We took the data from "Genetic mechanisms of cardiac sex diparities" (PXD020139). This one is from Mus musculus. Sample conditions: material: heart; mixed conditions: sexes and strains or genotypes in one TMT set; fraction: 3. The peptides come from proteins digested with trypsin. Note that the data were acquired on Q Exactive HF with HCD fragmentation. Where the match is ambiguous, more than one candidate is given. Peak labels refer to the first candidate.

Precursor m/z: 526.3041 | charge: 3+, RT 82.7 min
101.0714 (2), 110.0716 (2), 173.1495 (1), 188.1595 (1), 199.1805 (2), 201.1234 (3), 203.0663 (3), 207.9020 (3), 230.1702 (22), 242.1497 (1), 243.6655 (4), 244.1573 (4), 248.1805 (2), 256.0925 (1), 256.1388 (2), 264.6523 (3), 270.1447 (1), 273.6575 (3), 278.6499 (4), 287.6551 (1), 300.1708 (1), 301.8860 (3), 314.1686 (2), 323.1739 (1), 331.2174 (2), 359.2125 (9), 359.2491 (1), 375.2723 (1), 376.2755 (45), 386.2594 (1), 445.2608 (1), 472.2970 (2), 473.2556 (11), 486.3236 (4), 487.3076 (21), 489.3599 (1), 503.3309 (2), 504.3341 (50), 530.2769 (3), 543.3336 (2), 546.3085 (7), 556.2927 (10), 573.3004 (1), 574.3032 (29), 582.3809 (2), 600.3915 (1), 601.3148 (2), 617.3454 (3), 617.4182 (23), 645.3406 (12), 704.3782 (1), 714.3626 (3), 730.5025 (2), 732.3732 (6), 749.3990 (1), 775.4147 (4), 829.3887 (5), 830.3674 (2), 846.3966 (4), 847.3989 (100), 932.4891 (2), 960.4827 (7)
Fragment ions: 376.2755 = y1 +K[TMT6plex], 504.3341 = y2 +Q, 617.4182 = y3 +L, 730.5025 = y4 +I, 359.2125 = b1 +[TMT6plex]-E, 473.2556 = b2 +N, 574.3032 = b3 +T, 645.3406 = b4 +A, 732.3732 = b5 +S, 847.3989 = b6 +D, 960.4827 = b7 +I, 359.2491 = y1-NH3, 486.3236 = y2-H2O, 487.3076 = y2-NH3, 244.1573 = y2-NH3++, 600.3915 = y3-NH3, 556.2927 = b3-H2O, 714.3626 = b5-H2O, 829.3887 = b6-H2O, 830.3674 = b6-NH3, 331.2174 = a1, 445.2608 = a2, 546.3085 = a3, 617.3454 = a4, 704.3782 = a5, 932.4891 = a7, 203.0663 = int SD, 242.1497 = int LQ, 101.0714 = Imm-Q, 230.1702 = whole tag
Match: [TMT6plex]-ENTASDILQK[TMT6plex] (prob. 0.99)
Modified residues: a TMT 6/10/11-plex tag on the N-terminus and a TMT 6/10/11-plex tag on K10 | Calculated mass: 1575.8874 Da | Cleavages seen: 9 of 9 | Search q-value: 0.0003 | Protein: DnaJ homolog subfamily C member 11 (Dnajc11, Q5U458) | Position in protein: 425-434 | Protein's organism: Mus musculus | Observed mass: 1575.890 Da